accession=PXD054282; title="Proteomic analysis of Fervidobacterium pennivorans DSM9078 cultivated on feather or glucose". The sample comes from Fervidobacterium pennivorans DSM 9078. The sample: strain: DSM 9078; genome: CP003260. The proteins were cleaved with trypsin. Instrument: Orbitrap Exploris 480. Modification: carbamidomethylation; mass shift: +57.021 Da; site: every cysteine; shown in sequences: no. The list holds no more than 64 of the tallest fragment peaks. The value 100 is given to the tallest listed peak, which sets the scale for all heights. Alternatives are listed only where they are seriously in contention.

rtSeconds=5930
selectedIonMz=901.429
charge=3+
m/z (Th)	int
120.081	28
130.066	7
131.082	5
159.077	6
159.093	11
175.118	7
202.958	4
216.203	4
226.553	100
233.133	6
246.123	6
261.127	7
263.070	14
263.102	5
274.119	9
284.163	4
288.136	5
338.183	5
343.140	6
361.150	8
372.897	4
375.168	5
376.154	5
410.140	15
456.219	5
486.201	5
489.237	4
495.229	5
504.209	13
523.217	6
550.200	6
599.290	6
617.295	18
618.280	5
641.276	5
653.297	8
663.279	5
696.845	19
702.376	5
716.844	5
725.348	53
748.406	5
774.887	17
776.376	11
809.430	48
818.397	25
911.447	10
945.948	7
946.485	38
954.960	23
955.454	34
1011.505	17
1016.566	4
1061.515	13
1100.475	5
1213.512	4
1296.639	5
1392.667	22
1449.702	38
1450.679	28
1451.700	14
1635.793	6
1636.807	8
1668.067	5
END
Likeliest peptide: GTFDM[Oxidation]IISWSVGPSFDHPFNIYR (99%)
Mods: oxidation on M5 | Theoretical neutral mass: 2701.2635 Da | Share of listed intensity explained: 70% | Bond coverage: 13 of 22 | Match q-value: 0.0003 | Protein: ABC-type dipeptide transport system, periplasmic component (Ferpe_0409, H9UAK6) | Protein positions: 439-461 | Protein's organism: Fervidobacterium pennivorans | Observed mass: 2701.265 Da
What each peak is: 175.118 -> y1, 338.183 -> y2, 809.430 -> y6, 946.485 -> y7, 1061.515 -> y8, 1392.667 -> y11, 696.845 -> y11(2+), 1449.702 -> y12, 725.348 -> y12(2+), 774.887 -> y13(2+), 1635.793 -> y14, 818.397 -> y14(2+), 911.447 -> y15(2+), 954.960 -> y16(2+), 1011.505 -> y17(2+), 159.077 -> b2, 716.844 -> y12-NH3(2+), 945.948 -> y16-H2O(2+), 288.136 -> b3-H2O, 504.209 -> b5-CH4SO, 550.200 -> b5-H2O, 617.295 -> b6-CH4SO, 663.279 -> b6-H2O, 776.376 -> b7-H2O, 131.082 -> a2, 233.133 -> internal-M[Oxidation]I-CO, 246.123 -> internal-SW-CO, 261.127 -> internal-M[Oxidation]I, 263.070 -> internal-DM[Oxidation], 263.102 -> internal-FD, 274.119 -> internal-SW, 343.140 -> internal-SWS-H2O, 361.150 -> internal-SWS, 376.154 -> internal-DM[Oxidation]I, 410.140 -> internal-FDM[Oxidation], 489.237 -> internal-DM[Oxidation]II, 120.081 -> imm F, 159.093 -> imm W, 955.454 -> y16(2+)+i, 1636.807 -> y14+i